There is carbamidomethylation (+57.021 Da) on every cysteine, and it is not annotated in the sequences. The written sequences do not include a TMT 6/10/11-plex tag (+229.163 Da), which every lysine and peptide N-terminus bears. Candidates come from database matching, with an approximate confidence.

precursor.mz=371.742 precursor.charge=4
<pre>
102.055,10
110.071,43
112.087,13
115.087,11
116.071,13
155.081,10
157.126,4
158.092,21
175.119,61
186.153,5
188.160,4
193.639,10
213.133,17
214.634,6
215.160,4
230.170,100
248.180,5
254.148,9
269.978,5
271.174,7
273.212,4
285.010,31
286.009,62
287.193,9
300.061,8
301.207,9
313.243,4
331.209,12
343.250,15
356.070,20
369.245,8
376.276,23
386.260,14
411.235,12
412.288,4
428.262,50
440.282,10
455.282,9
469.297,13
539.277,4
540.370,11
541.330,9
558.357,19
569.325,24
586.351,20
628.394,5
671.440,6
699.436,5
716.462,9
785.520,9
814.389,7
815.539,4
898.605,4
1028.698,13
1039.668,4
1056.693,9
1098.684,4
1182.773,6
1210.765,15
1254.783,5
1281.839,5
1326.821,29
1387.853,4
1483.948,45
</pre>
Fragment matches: imm E at 102.055 | imm R-NH3 at 112.087 | y1-NH3 at 158.092 | y1 at 175.119 | b1^2 at 193.639 | y4^2 at 214.634 | cleaved tag at 230.170 | internal-PGV at 254.148 | y3 at 331.209 | y4-NH3 at 411.235 | y4 at 428.262 | b2-NH3 at 440.282 | y8-NH3^2 at 541.330 | a3 at 558.357 | b3-NH3 at 569.325 | b3 at 586.351 | a4 at 671.440 | b4 at 699.436 | y5 at 785.520 | y6 at 898.605 | a5 at 1028.698 | b5-NH3 at 1039.668 | b5 at 1056.693 | y8 at 1098.684 | a7 at 1182.773 | b7 at 1210.765 | prec at 1483.948
Proposed sequence: RAEIKPGVR (very strong, 99%)
Theoretical neutral mass: 1482.9400 Da
Matched intensity: 53%
Bond coverage: 7 of 8
Source protein: Syntenin-2 (SDCBP2, Q9H190)
Residues: 99-107
Observed mass: 1482.939 Da

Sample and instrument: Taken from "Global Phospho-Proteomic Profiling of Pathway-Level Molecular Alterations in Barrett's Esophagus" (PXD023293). Organism of origin: Homo sapiens. The sample: material: esophageal biopsy; multiplexed: Barrett's esophagus, paired adjacent normal and non-Barrett's control biopsies. The peptides result from digestion with trypsin. Tandem mass spectra were obtained on Q Exactive HF-X. Processing: isotope clusters collapsed and converted to charge 1; other peaks left as measured.